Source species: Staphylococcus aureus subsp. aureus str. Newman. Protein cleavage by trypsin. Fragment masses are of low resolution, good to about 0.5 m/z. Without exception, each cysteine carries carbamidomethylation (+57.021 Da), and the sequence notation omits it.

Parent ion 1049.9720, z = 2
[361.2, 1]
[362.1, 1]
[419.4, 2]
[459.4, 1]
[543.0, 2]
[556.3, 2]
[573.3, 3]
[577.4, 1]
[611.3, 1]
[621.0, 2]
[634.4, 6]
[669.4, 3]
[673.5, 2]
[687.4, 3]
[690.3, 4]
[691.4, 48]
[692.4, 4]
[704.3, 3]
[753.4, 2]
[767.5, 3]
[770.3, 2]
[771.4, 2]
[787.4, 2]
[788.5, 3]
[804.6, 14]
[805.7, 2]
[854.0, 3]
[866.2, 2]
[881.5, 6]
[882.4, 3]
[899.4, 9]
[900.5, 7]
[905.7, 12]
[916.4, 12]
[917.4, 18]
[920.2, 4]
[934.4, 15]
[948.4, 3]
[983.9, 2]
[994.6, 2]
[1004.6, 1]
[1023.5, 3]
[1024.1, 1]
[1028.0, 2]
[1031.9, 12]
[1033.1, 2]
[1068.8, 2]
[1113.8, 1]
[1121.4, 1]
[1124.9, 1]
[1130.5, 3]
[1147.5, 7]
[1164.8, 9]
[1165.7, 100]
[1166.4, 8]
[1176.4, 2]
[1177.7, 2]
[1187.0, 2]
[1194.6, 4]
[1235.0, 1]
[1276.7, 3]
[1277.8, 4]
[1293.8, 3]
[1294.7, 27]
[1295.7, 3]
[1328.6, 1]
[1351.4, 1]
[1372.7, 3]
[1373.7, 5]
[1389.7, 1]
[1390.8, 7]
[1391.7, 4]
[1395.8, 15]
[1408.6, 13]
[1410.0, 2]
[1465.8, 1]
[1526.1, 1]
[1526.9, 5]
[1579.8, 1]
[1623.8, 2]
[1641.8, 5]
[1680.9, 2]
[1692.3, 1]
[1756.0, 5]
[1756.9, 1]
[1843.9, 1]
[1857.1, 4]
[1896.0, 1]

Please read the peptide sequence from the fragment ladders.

For precursor m/z 1049.9720 and charge 2+: neutral mass 2097.929 Da.

y series, read from the C-terminus, beginning at water plus a proton (19.018):
y ion 577.4: +558.4 = residues not identified by this step
y ion 634.4: +57.0 = G
y ion 691.4: +57.0 = G
y ion 804.6: +113.2 = L/I
y ion 905.7: +101.1 = T
y ion 1068.8: +163.1 = Y
y ion 1165.7: +96.9 = P
y ion 1294.7: +129.0 = E
y ion 1395.8: +101.1 = T
y ion 1526.9: +131.1 = M
y ion 1641.8: +114.9 = D
y ion 1756.0: +114.2 = N
y ion 1857.1: +101.1 = T
What is left from the last y ion to MH+: 241.8 = a gap, perhaps E + L/I, or K/Q + N

Starting from a proton (1.007), the b series reads from the N-terminus:
b ion 573.3: +572.3 = residues not identified by this step
b ion 704.3: +131.0 = M
b ion 934.4: +230.1 = a gap, perhaps D + D, or E + T, or M + V
b ion 1194.6: +260.2 = a gap, perhaps E + M, or F + L/I, or L/I + M(+15.99), or P + Y
b ion 1408.6: +214.0 = a gap, perhaps D + V, or L/I + T
b ion 1579.8: +171.2 = a gap, perhaps G + N
b ion 1680.9: +101.1 = T
b ion 1843.9: +163.0 = Y
From the final b ion to the whole peptide (MH+ minus water): 237.0 = residues not identified by this step

The complement of y 577.4 lies 57.3 from b 1579.8: G

Partial sequence: <241.8>TNDMTEPYTLGGGTY<237.0>. Leu and Ile weigh the same, so both are written L.

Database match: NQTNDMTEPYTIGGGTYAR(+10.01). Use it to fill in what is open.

- NQ: calculated 242.102, observed 241.8
- AR(+10.01): calculated 237.146, observed 237.0
Its calculated mass is 2097.930 Da, and the precursor gives 2097.929.

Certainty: 99%
Peak annotations:
1165.7,y11
691.4,y7
1294.7,y12
917.4,b8-NH3
934.4,b8
1395.8,y13
804.6,y8
1408.6,b12
905.7,y9
916.4,b8-H2O
1390.8,b12-H2O
634.4,y6
1526.9,y14
1641.8,y15
1756.0,y16
1857.1,y17
692.4,y7 M+1
1194.6,b10
1276.7,y12-H2O
788.5,b7-NH3
573.3,b5
687.4,b6-NH3
704.3,b6
1068.8,y10
787.4,b7-H2O
1623.8,y15-H2O
1680.9,b16
805.7,y8 M+1
1756.9,y16 M+1
1579.8,b15
577.4,y5
1843.9,b17